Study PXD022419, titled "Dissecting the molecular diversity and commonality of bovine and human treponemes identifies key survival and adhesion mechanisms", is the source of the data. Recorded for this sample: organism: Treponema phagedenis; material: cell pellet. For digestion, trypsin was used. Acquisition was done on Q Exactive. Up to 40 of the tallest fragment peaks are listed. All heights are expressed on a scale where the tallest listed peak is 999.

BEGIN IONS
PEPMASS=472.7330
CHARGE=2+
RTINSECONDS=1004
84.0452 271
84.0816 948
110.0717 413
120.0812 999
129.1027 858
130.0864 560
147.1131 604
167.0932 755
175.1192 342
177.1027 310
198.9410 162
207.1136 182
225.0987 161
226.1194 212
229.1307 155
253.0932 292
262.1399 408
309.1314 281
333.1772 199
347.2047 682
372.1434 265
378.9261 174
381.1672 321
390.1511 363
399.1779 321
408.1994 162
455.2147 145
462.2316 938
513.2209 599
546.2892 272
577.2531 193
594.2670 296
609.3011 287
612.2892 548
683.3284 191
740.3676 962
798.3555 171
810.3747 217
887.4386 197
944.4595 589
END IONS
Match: GFH[Carbamidomethyl]NVADK - 90%
Calculated monoisotopic mass: 943.4512 Da; Precursor neutral mass: 943.451 Da; Order not shown by the fragments: none
Fragment matches:
- y_1 +K, 147.1131
- y_2 +D, 262.1399
- y_3 +A, 333.1772
- y_5 +NV, 546.2892
- y_6 +H[Carbamidomethyl], 740.3676
- y_7 +F, 887.4386
- b_3 +GFH[Carbamidomethyl], 399.1779
- b_4 +N, 513.2209
- b_5 +V, 612.2892
- b_6 +A, 683.3284
- b_7 +D, 798.3555
- y_1-H2O, 129.1027
- y_1-NH3, 130.0864
- b_3-H2O, 381.1672
- a_2, 177.1027
- p, 944.4595
- int(H[Carbamidomethyl]N), 309.1314
- int(H[Carbamidomethyl]NV), 408.1994
- imm(K-NH3), 84.0816
- imm(H), 110.0717
- imm(F), 120.0812